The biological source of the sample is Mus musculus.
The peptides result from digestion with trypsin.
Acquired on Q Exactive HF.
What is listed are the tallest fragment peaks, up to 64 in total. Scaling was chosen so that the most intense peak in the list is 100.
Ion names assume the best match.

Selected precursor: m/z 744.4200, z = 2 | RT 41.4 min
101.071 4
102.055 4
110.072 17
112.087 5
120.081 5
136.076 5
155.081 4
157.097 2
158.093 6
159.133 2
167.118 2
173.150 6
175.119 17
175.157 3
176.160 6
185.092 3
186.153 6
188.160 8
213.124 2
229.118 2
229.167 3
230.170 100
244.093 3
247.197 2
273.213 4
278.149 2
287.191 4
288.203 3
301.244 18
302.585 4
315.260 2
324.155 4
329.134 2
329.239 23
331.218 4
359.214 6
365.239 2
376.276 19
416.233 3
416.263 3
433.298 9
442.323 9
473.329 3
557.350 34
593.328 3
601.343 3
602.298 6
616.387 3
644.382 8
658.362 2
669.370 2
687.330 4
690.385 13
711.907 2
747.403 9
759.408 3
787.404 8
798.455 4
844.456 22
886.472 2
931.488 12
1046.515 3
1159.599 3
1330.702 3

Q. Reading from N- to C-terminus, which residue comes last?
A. Residue: lysine (K).

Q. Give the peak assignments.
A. 376.276 is y1, 433.298 is y2, 593.328 is y3, 690.385 is y4, 747.403 is y5, 844.456 is y6, 931.488 is y7, 1046.515 is y8, 1159.599 is y9, 329.239 is b1, 442.323 is b2, 557.350 is b3, 644.382 is b4, 798.455 is b6, 301.244 is a1, 616.387 is a4, 230.170 is tag ion

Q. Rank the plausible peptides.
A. (tmt)-VLDSPGPC(cam)GK(tmt)
Probability correct: 99%

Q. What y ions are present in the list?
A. y1, y2, y3, y4, y5, y6, y7, y8 and y9.

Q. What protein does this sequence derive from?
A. Titin (Ttn, A2ASS6), residues 30926 to 30935.

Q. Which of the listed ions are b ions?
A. b1, b2, b3, b4 and b6.